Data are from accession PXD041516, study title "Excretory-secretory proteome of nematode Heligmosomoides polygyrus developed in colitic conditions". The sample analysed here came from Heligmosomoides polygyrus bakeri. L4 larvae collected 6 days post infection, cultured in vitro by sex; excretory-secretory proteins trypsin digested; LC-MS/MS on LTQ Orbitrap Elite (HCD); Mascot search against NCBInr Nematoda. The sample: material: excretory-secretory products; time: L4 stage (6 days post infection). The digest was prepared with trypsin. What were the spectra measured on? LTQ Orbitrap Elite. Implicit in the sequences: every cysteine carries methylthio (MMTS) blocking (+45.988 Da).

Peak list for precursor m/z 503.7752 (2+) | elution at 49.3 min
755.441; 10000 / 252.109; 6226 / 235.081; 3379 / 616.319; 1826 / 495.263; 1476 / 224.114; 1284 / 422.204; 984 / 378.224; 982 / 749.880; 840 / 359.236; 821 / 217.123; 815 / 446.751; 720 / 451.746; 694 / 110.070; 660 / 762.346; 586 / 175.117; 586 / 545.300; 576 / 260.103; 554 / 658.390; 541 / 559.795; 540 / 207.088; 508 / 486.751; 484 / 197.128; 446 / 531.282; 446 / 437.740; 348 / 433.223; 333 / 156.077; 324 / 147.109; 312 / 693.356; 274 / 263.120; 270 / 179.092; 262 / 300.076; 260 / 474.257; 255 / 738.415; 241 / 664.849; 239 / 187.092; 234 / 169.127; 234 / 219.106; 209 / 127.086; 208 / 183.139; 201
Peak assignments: 175.117: y1 +R, 359.236: y3 +AL, 545.300: y5 +AD, 658.390: y6 +L, 755.441: y7 +P, 378.224: y7(2+), 446.751: y8(2+) +H, 252.109: b2 +NH, 738.415: y7-NH3, 235.081: b2-NH3, 224.114: a2, 495.263: p-NH3(2+), 110.070: immonium H
First choice: NHPLADALR (99%)
Precursor error: +0.3 ppm | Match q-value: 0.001 | Protein match: Sulfhydryl oxidase (HPBE_LOCUS15787, A0A183G339) | Protein positions: 226-234 | Protein's organism: Heligmosomoides polygyrus | Neutral mass: 1005.536 Da | Residues the ladder does not order: A5-D6, A7-L8